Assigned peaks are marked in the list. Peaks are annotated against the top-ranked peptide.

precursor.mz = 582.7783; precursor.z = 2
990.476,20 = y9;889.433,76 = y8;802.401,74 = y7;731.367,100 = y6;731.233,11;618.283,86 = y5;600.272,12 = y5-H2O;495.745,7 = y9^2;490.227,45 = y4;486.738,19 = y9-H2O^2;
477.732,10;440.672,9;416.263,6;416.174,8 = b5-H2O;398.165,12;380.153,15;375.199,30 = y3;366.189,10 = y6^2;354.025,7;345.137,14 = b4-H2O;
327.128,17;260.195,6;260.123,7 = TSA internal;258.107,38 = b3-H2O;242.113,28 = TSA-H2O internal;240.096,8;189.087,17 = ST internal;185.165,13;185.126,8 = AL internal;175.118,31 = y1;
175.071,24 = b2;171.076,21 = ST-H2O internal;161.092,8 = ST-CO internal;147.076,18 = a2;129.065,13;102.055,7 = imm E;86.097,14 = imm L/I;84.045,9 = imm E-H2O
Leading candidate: SSTSALQDAER
How sure: 0.99
Theoretical neutral mass: 1163.5418 Da | Organism: Bacillus atrophaeus | Measured neutral mass: 1163.542 Da | Order not shown by the fragments: A9-E10

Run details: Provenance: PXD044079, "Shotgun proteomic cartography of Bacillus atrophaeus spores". Organism: Bacillus atrophaeus ATCC 9372. Sample details: strain: ATCC 9372; material: spores; extract: SDS-PAGE single band, trypsin digest. Protease: trypsin. Recorded on Q Exactive HF.